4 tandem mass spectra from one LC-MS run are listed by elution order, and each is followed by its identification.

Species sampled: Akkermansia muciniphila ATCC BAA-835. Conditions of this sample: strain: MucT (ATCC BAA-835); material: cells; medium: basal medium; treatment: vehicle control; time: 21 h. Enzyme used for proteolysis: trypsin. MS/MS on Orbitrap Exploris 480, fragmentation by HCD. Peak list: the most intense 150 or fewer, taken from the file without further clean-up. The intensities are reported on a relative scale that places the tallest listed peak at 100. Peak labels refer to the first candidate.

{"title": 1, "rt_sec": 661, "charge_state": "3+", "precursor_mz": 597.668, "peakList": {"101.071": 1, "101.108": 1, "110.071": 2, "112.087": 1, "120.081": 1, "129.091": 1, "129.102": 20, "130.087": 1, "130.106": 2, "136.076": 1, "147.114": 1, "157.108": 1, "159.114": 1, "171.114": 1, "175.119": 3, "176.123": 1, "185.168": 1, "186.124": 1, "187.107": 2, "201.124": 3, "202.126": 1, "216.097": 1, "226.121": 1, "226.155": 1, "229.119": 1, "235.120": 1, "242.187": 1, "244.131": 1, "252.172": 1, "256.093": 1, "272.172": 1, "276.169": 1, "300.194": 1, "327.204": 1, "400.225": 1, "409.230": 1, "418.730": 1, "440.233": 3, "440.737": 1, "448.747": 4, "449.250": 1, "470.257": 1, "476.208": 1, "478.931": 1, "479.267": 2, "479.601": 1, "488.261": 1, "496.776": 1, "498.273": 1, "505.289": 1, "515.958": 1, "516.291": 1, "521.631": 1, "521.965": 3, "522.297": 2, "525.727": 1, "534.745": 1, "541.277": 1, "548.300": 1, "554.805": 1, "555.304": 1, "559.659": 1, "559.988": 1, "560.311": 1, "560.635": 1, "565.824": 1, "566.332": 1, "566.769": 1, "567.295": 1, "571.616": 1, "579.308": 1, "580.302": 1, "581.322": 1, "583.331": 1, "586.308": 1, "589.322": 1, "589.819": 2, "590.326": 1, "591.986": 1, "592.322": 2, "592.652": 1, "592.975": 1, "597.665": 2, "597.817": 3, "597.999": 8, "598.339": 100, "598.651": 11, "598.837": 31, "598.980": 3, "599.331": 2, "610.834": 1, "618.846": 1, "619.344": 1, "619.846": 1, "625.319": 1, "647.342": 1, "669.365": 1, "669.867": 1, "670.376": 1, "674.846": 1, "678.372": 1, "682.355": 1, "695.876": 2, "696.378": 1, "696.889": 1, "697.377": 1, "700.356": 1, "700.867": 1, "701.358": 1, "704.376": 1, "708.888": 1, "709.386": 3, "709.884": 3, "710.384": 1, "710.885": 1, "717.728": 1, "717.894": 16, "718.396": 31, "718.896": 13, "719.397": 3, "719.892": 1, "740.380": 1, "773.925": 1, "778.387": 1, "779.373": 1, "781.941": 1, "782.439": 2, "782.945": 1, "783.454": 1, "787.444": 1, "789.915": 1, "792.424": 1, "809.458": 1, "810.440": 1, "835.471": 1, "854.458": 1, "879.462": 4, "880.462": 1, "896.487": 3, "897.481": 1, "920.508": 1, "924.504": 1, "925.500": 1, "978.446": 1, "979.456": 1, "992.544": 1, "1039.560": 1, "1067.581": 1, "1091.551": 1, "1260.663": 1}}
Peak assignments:
* 175.119 = y1+
* 809.458 = y6+
* 554.805 = y9++
* 618.846 = y10++
* 669.365 = y11++
* 717.894 = y12++
* 478.931 = y12+++
* 781.941 = y13++
* 521.631 = y13+++
* 229.119 = b2+
* 555.304 = b5+
* 854.458 = b8+
* 157.108 = y1-H2O+
* 792.424 = y6-NH3+
* 920.508 = y7-NH3+
* 1091.551 = y9-NH3+
* 708.888 = y12-H2O++
* 709.386 = y12-NH3++
* 418.730 = b8-H2O++
* 201.124 = a2+
* 591.986 = p-NH3+++
* 597.665 = p+++
* 327.204 = KPT internal
* 101.071 = Imm-Q
* 101.108 = Imm-K
* 112.087 = Imm-R-NH3
* 136.076 = Imm-Y
* 176.123 = y1+ isotope
* 202.126 = a2+ isotope
* 592.322 = p-NH3+++ isotope
* 592.652 = p-NH3+++ 2nd isotope
* 619.344 = y10++ isotope
* 619.846 = y10++ 2nd isotope
* 669.867 = y11++ isotope
* 709.884 = y12-NH3++ isotope
* 710.384 = y12-NH3++ 2nd isotope
* 710.885 = y12-NH3++ 3rd isotope
Putative peptide: DLKPTKNGQTYTIRR, probability 0.99
Monoisotopic mass: 1789.9799 Da
Intensity explained: 14%
Organism: Akkermansia muciniphila
Neutral mass: 1789.982 Da

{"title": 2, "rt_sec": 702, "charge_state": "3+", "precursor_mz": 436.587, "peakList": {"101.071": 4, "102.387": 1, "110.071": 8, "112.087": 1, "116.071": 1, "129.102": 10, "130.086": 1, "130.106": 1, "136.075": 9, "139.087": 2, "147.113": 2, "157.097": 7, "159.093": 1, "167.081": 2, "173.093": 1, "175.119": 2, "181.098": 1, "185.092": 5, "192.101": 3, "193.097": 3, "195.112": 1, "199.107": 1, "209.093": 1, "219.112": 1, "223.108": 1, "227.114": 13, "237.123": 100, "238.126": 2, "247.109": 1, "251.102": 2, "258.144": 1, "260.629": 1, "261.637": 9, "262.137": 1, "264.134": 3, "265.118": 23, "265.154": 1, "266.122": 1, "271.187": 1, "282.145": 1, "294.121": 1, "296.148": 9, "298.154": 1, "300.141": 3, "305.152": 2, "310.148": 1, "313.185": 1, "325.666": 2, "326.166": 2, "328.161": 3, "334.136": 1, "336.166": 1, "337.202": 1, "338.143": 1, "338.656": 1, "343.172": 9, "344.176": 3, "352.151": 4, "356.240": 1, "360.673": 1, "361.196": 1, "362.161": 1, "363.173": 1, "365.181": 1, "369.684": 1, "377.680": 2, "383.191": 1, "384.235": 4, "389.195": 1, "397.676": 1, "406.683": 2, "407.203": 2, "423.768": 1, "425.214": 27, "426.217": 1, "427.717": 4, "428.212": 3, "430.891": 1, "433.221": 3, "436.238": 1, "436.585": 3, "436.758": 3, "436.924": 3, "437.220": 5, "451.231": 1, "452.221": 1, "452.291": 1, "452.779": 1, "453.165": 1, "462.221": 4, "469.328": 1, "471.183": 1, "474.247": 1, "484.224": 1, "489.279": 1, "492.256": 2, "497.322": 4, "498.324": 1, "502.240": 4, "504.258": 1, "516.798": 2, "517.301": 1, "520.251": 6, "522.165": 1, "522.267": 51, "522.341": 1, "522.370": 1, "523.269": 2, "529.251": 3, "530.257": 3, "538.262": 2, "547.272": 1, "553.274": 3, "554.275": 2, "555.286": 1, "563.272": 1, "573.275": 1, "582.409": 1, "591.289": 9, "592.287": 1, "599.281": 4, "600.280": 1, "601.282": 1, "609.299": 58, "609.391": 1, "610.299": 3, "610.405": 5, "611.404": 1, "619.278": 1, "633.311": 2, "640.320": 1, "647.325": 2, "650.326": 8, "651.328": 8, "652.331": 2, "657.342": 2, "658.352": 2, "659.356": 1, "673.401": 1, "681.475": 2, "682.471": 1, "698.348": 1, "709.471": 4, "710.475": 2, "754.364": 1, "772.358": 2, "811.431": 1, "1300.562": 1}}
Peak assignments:
* 147.113 = y1+
* 462.221 = y4+
* 599.281 = y5+
* 300.141 = y5++
* 698.348 = y6+
* 811.431 = y7+
* 384.235 = b3+
* 497.322 = b4+
* 610.405 = b5+
* 709.471 = b6+
* 423.768 = b7++
* 516.798 = b9++
* 129.102 = y1-H2O+
* 130.086 = y1-NH3+
* 258.144 = y2-H2O+
* 356.240 = a3+
* 469.328 = a4+
* 582.409 = a5+
* 681.475 = a6+
* 436.585 = p+++
* 110.071 = Imm-H
* 112.087 = Imm-R-NH3
* 130.106 = y1-H2O+ isotope
* 436.924 = p+++ isotope
* 498.324 = b4+ isotope
* 517.301 = b9++ isotope
* 600.280 = y5+ isotope
* 601.282 = y5+ 2nd isotope
* 611.404 = b5+ isotope
* 710.475 = b6+ isotope
Putative peptide: RNIILVHGEEK, probability 0.90
Monoisotopic mass: 1306.7357 Da
Intensity explained: 13%
Organism: Akkermansia muciniphila
Neutral mass: 1306.739 Da
Probable co-eluting peptide: TYSPPTHA [z=2] - y2+ 227.114, b2+ 265.118, y3+ 328.161, b3+ 352.151, y4+ 425.214, y5+ 522.267, y6+ 609.299, y7+ 772.358

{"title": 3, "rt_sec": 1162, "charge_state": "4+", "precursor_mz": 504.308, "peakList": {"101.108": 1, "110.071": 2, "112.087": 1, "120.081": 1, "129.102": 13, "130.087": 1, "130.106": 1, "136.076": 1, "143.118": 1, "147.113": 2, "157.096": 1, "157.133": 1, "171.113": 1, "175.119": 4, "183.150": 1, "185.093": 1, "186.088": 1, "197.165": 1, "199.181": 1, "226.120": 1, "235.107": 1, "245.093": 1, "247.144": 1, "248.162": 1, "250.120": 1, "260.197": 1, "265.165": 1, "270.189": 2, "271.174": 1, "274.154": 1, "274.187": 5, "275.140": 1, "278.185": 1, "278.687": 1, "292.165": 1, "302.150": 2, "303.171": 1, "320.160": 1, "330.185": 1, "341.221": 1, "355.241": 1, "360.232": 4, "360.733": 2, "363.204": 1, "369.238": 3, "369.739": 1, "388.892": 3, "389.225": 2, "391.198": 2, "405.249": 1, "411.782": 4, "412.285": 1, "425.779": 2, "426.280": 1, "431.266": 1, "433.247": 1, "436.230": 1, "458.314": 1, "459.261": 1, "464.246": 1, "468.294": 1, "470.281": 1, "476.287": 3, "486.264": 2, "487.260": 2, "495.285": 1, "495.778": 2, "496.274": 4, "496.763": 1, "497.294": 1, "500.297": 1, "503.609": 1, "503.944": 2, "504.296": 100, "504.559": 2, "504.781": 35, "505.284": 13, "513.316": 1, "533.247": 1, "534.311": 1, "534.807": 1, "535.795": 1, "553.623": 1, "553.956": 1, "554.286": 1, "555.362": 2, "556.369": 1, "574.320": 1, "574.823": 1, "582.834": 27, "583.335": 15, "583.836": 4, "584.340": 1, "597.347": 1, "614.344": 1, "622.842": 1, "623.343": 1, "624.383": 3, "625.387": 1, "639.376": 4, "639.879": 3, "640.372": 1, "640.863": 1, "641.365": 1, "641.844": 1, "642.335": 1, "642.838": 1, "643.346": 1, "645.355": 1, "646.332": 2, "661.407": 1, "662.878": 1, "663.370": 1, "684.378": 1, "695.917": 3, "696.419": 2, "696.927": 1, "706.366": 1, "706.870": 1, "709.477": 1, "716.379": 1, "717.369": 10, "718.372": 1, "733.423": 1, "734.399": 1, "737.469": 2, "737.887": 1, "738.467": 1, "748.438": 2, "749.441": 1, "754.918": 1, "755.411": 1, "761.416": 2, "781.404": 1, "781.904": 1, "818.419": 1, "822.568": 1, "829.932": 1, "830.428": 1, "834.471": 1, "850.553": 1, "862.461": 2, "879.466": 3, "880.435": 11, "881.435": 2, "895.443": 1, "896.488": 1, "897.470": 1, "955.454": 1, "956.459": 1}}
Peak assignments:
* 175.119 = y1+
* 684.378 = y6+
* 470.281 = y8++
* 534.311 = y9++
* 582.834 = y10++
* 388.892 = y10+++
* 639.376 = y11++
* 695.917 = y12++
* 624.383 = b5+
* 737.469 = b6+
* 369.238 = b6++
* 850.553 = b7+
* 425.779 = b7++
* 574.320 = y10-NH3++
* 360.232 = b6-H2O++
* 709.477 = a6+
* 101.108 = Imm-K
* 112.087 = Imm-R-NH3
* 360.733 = b6-H2O++ isotope
* 369.739 = b6++ isotope
* 389.225 = y10+++ isotope
* 426.280 = b7++ isotope
* 574.823 = y10-NH3++ isotope
* 583.335 = y10++ isotope
* 583.836 = y10++ 2nd isotope
* 584.340 = y10++ 3rd isotope
* 625.387 = b5+ isotope
* 639.879 = y11++ isotope
* 696.419 = y12++ isotope
* 696.927 = y12++ 2nd isotope
* 738.467 = b6+ isotope
Putative peptide: RIPEKLIPQVRPVANQR, probability 0.90
Monoisotopic mass: 2013.1960 Da
Intensity explained: 24%
Organism: Akkermansia muciniphila
Neutral mass: 2013.203 Da

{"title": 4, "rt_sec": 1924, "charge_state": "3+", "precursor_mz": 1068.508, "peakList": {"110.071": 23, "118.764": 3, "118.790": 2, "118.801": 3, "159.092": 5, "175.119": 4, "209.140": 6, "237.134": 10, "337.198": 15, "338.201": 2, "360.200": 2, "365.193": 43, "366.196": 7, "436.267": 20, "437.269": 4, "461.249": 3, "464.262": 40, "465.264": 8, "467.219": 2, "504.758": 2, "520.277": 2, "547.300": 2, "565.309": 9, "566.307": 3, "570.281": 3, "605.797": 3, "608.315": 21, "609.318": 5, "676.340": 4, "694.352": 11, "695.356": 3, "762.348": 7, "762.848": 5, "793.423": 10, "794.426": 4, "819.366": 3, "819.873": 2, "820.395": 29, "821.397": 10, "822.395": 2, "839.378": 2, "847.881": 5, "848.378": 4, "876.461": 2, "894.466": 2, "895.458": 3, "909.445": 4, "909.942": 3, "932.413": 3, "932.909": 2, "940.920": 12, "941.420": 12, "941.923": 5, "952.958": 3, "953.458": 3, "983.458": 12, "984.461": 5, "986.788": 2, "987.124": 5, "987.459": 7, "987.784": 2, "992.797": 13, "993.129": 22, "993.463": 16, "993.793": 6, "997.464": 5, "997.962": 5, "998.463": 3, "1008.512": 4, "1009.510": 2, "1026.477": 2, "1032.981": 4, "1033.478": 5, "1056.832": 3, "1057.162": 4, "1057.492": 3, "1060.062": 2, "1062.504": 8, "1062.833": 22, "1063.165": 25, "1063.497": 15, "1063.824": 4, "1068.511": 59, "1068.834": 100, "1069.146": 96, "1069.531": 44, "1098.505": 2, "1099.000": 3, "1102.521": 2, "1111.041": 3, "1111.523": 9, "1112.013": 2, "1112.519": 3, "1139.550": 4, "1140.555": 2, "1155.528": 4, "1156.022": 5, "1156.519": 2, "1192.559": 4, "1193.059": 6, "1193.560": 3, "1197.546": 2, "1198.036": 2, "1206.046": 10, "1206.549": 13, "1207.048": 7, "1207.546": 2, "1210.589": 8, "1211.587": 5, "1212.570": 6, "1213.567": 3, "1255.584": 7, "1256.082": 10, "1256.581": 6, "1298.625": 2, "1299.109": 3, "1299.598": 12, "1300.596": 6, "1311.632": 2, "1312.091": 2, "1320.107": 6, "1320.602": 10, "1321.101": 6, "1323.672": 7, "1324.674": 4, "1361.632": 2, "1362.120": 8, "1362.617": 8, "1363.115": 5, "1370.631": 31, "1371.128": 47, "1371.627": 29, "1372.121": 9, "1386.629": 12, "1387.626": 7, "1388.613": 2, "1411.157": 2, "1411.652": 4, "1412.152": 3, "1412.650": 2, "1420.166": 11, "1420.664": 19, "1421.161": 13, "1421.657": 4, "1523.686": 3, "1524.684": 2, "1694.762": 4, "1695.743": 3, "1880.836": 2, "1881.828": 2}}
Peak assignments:
* 175.119 = y1+
* 360.200 = y3+
* 461.249 = y4+
* 608.315 = y5+
* 820.395 = y7+
* 983.458 = y8+
* 1111.523 = y9+
* 1212.570 = y10+
* 1299.598 = y11+
* 1386.629 = y12+
* 1523.686 = y13+
* 762.348 = y13++
* 819.366 = y14++
* 1694.762 = y15+
* 847.881 = y15++
* 1880.836 = y16+
* 940.920 = y16++
* 997.464 = y17++
* 1032.981 = y18++
* 1098.505 = y19++
* 1155.528 = y20++
* 1206.046 = y21++
* 1255.584 = y22++
* 1320.107 = y23++
* 1370.631 = y24++
* 1420.166 = y25++
* 992.797 = y26+++
* 365.193 = b4+
* 464.262 = b5+
* 565.309 = b6+
* 694.352 = b7+
* 793.423 = b8+
* 894.466 = b9+
* 1008.512 = b10+
* 504.758 = b10++
* 1139.550 = b11+
* 570.281 = b11++
* 1210.589 = b12+
* 605.797 = b12++
* 1323.672 = b13+
* 909.445 = b17++
* 952.958 = b18++
* 1192.559 = b22++
* 839.378 = y15-NH3++
* 932.413 = y16-NH3++
* 1197.546 = y21-NH3++
* 1361.632 = y24-H2O++
* 1362.120 = y24-NH3++
* 1411.157 = y25-H2O++
* 1411.652 = y25-NH3++
* 547.300 = b6-H2O+
* 676.340 = b7-H2O+
* 876.461 = b9-H2O+
* 1102.521 = b21-NH3++
* 337.198 = a4+
* 436.267 = a5+
* 1062.504 = p-H2O+++
* 1062.833 = p-NH3+++
* 1068.511 = p+++
* 209.140 = VH-CO internal
* 237.134 = VH internal
* 110.071 = Imm-H
* 159.092 = Imm-W
* 338.201 = a4+ isotope
* 366.196 = b4+ isotope
* 437.269 = a5+ isotope
* 465.264 = b5+ isotope
* 609.318 = y5+ isotope
* 695.356 = b7+ isotope
* 762.848 = y13++ isotope
* 794.426 = b8+ isotope
* 819.873 = y14++ isotope
* 821.397 = y7+ isotope
* 822.395 = y7+ 2nd isotope
* 848.378 = y15++ isotope
* 909.942 = b17++ isotope
* 932.909 = y16-NH3++ isotope
* 941.420 = y16++ isotope
* 941.923 = y16++ 2nd isotope
* 953.458 = b18++ isotope
* 984.461 = y8+ isotope
* 993.129 = y26+++ isotope
* 993.463 = y26+++ 2nd isotope
* 993.793 = y26+++ 3rd isotope
* 997.962 = y17++ isotope
* 998.463 = y17++ 2nd isotope
* 1009.510 = b10+ isotope
* 1033.478 = y18++ isotope
* 1063.165 = p-NH3+++ isotope
* 1063.497 = p-NH3+++ 2nd isotope
* 1063.824 = p-NH3+++ 3rd isotope
* 1099.000 = y19++ isotope
* 1112.519 = y9+ isotope
* 1140.555 = b11+ isotope
* 1156.022 = y20++ isotope
* 1156.519 = y20++ 2nd isotope
* 1193.059 = b22++ isotope
* 1193.560 = b22++ 2nd isotope
* 1206.549 = y21++ isotope
* 1207.048 = y21++ 2nd isotope
* 1207.546 = y21++ 3rd isotope
* 1211.587 = b12+ isotope
* 1213.567 = y10+ isotope
* 1256.082 = y22++ isotope
* 1256.581 = y22++ 2nd isotope
* 1300.596 = y11+ isotope
* 1320.602 = y23++ isotope
* 1321.101 = y23++ 2nd isotope
* 1324.674 = b13+ isotope
* 1362.617 = y24-NH3++ isotope
* 1363.115 = y24-NH3++ 2nd isotope
* 1371.128 = y24++ isotope
* 1371.627 = y24++ 2nd isotope
* 1372.121 = y24++ 3rd isotope
* 1387.626 = y12+ isotope
* 1412.152 = y25-NH3++ isotope
* 1412.650 = y25-NH3++ 2nd isotope
* 1420.664 = y25++ isotope
* 1421.161 = y25++ 2nd isotope
* 1421.657 = y25++ 3rd isotope
* 1524.684 = y13+ isotope
* 1881.828 = y16+ isotope
Putative peptide: AGVHVTEVTNMAIWGNHSSTQYPDFTNAR, probability 0.99
Monoisotopic mass: 3202.4890 Da
Intensity explained: 77%
Organism: Akkermansia muciniphila
Neutral mass: 3202.502 Da